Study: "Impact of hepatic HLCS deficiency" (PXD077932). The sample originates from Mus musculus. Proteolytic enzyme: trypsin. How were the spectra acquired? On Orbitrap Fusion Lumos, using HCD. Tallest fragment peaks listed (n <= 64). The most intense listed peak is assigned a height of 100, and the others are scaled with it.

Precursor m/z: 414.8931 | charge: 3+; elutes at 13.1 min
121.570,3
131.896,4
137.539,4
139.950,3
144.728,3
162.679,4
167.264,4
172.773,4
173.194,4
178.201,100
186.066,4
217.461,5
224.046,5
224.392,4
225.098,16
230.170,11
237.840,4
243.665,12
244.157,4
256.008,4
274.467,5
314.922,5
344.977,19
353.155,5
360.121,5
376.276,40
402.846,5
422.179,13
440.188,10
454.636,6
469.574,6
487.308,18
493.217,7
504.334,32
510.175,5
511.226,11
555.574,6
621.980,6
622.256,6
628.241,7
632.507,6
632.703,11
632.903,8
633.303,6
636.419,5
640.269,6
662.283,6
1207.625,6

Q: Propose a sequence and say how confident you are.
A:
1) HSGASAEVQK(tmt): 0.99

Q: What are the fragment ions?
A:
- 225.098: b2
- 230.170: whole tag
- 244.157: y2-NH3++
- 353.155: b4
- 376.276: y1
- 422.179: b5-H2O
- 440.188: b5
- 487.308: y2-NH3
- 493.217: b6-H2O
- 504.334: y2
- 511.226: b6
- 622.256: b7-H2O
- 640.269: b7